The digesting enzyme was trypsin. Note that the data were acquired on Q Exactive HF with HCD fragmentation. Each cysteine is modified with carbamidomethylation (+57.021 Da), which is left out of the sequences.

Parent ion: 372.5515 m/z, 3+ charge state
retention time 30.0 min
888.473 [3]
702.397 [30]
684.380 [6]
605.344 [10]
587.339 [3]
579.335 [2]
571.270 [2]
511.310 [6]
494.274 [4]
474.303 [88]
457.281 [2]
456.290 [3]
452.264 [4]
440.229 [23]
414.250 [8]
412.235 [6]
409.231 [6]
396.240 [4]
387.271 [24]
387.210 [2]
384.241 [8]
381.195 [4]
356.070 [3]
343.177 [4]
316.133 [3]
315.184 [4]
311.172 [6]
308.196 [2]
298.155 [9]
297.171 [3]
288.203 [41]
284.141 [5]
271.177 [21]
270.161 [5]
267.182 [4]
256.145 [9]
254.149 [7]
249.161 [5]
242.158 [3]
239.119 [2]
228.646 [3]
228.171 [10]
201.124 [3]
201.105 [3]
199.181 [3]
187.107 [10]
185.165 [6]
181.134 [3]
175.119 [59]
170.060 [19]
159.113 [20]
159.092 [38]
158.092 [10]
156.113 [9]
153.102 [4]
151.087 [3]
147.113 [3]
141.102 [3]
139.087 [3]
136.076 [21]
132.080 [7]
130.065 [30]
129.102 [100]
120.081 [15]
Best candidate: VKWPMSVIR (confidence 0.99)
Modified residues: none | Chemical formula: C52H86N14O11S | Calculated monoisotopic mass: 1114.6321 Da | Error: +0.5 ppm | Share of listed intensity explained: 55% | Backbone bonds with an ion: 7 of 8 | Residues whose order the peaks leave open: V1-K2
Peaks accounted for: 175.12 = y1 +R, 288.20 = y2 +I, 387.27 = y3 +V, 474.30 = y4 +S, 605.34 = y5 +M, 702.40 = y6 +P, 888.47 = y7 +W, 228.17 = b2 +VK, 414.25 = b3 +W, 158.09 = y1-NH3, 271.18 = y2-NH3, 456.29 = y4-H2O, 457.28 = y4-NH3, 587.34 = y5-H2O, 684.38 = y6-H2O, 396.24 = b3-H2O, 494.27 = b4-NH3, 159.11 = internal SV-CO, 187.11 = internal SV, 256.15 = internal WP-CO, 284.14 = internal WP, 315.18 = internal KW, 316.13 = internal PMS, 412.24 = internal KWP, 159.09 = imm(W)